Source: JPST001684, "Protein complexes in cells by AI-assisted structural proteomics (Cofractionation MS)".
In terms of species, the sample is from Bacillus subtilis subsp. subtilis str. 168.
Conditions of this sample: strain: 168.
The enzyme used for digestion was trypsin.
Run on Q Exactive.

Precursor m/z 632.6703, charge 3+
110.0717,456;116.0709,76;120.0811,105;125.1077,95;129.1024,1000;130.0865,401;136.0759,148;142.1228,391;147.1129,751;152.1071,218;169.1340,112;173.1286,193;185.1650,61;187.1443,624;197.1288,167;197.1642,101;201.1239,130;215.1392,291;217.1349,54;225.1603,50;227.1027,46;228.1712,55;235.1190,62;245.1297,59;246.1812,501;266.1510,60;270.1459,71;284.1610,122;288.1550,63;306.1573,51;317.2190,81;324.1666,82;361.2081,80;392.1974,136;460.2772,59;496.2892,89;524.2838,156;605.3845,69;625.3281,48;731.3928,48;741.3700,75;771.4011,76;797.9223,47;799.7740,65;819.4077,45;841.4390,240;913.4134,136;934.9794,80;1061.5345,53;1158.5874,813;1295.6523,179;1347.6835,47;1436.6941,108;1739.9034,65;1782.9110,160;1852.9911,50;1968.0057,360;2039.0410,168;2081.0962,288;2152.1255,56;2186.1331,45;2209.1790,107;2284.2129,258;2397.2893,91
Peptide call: not identified
Observed mass: 1894.989 Da